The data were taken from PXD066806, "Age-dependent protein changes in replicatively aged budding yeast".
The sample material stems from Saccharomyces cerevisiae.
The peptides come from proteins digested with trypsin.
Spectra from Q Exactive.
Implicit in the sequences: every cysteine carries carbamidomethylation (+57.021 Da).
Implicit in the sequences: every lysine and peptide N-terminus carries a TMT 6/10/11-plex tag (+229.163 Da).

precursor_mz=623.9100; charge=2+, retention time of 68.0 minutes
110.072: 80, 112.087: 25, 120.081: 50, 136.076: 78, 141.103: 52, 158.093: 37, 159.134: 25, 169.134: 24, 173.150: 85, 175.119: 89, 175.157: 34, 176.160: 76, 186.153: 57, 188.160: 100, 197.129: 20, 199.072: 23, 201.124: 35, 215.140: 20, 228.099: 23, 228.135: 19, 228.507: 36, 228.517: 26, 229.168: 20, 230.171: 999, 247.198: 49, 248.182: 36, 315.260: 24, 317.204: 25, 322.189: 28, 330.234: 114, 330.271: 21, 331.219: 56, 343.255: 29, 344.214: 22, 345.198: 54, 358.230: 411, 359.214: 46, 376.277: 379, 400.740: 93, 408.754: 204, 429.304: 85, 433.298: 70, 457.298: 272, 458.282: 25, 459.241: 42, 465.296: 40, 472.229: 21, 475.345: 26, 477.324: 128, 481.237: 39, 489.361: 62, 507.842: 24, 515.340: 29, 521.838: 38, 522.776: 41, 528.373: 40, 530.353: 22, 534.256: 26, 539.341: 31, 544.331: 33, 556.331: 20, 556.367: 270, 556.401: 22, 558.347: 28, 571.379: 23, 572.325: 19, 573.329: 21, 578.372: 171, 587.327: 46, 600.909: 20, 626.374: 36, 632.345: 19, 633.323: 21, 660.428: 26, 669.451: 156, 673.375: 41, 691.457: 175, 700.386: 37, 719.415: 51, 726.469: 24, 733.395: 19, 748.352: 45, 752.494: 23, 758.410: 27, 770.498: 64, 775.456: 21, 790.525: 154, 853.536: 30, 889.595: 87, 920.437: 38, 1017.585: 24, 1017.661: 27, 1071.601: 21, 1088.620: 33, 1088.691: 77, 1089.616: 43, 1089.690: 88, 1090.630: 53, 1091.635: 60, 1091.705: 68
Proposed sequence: QVVLTTK
Match confidence: near certain
PTMs: only the fixed ones; Molecular formula: C51[13C]8H105N11[15N]2O15; Calculated mass: 1245.8062 Da; Explained intensity: 52%; Cleavages seen: 6 of 6; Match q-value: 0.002; From protein: T-complex protein 1 subunit alpha (TCP1, P12612); Residues: 294-300; Organism: Saccharomyces cerevisiae; Precursor neutral mass: 1245.805 Da; Specificity: one end was not made by the enzyme; Stretches of unproven order: none
Matched peaks: 230.17: cleaved tag | 358.23: b1 | 376.28: y1 | 457.30: b2 | 556.37: b3 | 691.46: y4 | 578.37: y3 | 669.45: b4 | 790.53: y5 | 477.32: y2 | 330.23: a1 | 889.60: y6 | 429.30: a2 | 770.50: b5 | 528.37: a3 | 539.34: b3-NH3 | 853.54: b6-H2O | 752.49: b5-H2O